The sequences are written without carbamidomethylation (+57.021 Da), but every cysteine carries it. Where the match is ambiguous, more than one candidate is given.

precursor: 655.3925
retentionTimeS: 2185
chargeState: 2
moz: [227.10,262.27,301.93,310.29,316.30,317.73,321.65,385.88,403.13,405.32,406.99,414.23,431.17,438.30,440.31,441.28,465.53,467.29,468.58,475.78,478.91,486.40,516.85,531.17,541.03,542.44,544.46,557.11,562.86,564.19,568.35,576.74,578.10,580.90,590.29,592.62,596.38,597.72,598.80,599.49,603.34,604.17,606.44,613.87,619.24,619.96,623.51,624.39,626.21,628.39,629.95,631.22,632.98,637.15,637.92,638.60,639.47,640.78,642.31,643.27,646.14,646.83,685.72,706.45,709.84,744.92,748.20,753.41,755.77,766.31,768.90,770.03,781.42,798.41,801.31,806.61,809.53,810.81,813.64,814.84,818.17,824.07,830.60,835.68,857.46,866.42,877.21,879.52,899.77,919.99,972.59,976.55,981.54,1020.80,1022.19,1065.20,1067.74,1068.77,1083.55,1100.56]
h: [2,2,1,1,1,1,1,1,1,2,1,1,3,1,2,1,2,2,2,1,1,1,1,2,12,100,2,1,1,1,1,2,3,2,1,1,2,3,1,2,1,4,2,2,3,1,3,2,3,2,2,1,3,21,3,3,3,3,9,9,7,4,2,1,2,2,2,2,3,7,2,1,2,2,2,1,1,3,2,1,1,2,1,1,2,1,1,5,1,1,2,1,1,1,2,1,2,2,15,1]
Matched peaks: b2 227.10 | y4 431.17 | y10^2 542.44 | y5 544.46 | y6 643.27 | b7 766.31 | b8 879.52 | y10 1083.55
Rank 1: ILPEDVVLNIGK
Conf.: near certain, 99%
Elemental formula: C60H104N14O18
Calculated mass: 1308.7653 Da
Error: +3.9 ppm
Cleavages seen: 4 of 11
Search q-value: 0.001
Protein match: DNA topoisomerase I (Tb04.2L9.490, Q581U8)
Protein positions: 231-242
Taxon: Trypanosoma brucei

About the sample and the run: The sample was taken from Trypanosoma brucei. Sample conditions: material: cell lysate; treatment: affinity pull-down with TbUMSBP2 bait; extract: high-salt eluate, SDS-PAGE gel band, tryptic digest. Digestion protease: trypsin. Instrument: LTQ Orbitrap, CID. MS2 resolution: low (0.5 m/z tolerance).